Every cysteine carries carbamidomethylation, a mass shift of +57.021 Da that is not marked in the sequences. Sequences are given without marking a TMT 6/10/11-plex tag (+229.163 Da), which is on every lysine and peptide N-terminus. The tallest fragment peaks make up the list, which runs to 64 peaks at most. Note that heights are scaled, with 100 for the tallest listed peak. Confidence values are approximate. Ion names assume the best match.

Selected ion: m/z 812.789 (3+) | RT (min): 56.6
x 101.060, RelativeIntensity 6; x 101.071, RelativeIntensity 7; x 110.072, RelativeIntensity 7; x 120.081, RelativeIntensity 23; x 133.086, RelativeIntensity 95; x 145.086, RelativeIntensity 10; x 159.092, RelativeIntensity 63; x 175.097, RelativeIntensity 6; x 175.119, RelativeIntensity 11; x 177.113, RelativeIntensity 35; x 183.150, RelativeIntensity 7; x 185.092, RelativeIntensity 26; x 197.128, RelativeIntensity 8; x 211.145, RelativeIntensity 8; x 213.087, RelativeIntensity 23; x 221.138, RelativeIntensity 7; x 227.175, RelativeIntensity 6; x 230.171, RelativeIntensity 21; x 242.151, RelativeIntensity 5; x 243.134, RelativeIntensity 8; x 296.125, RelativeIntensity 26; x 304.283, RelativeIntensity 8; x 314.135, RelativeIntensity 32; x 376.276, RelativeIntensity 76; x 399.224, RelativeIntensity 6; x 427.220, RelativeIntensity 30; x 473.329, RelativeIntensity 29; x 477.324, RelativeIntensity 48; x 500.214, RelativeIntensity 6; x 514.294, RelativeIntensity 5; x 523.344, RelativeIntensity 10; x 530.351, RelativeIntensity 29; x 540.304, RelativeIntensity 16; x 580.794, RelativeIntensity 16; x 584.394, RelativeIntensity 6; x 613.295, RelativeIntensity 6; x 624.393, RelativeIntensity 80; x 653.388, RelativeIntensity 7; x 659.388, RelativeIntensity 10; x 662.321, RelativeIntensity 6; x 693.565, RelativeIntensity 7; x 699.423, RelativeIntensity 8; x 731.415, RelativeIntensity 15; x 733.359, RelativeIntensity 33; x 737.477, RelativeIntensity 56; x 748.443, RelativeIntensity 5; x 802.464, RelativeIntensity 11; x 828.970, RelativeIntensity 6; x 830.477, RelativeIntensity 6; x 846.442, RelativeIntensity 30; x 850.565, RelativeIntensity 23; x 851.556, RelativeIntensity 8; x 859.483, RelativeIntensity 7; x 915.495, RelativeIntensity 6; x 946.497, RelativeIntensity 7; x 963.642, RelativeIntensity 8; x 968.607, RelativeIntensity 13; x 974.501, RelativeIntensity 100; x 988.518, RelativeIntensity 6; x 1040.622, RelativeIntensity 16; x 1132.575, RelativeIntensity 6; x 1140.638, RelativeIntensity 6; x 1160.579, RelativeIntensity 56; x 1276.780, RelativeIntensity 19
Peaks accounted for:
376.276	y1 +K
477.324	y2 +T
624.393	y3 +F
737.477	y4 +I
850.565	y5 +L
963.642	y6 +L
1276.780	y9 +PSE
662.321	b4
733.359	b5 +A
846.442	b6 +L
974.501	b7 +Q
1160.579	b8 +W
185.092	PS internal
227.175	LL internal
242.151	LQ internal
243.134	EL internal
296.125	PSE-H2O internal
314.135	PSE internal
427.220	PSEL internal
500.214	WPSE internal
540.304	PSELL internal
653.388	PSELLI internal
101.071	Q immonium
120.081	F immonium
159.092	W immonium
230.171	cleaved tag
Call: DESTALQWPSELLIFTK, probability 99%
Mods: only the fixed ones
Molecular formula: C107[13C]8H180N22[15N]2O33
Intensity explained: 63%
Bonds covered: 11 of 16

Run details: The sample was prepared from Rattus norvegicus. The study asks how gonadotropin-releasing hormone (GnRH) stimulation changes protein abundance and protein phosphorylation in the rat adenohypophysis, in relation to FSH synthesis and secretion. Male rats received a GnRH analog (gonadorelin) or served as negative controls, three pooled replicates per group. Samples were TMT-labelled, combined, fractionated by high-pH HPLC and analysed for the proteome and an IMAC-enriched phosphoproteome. The sample: material: adenohypophysis; multiplexed conditions: negative control and GnRH (gonadorelin) treated. The protease here was trypsin. Mass spectrometer Q Exactive HF, fragmentation HCD.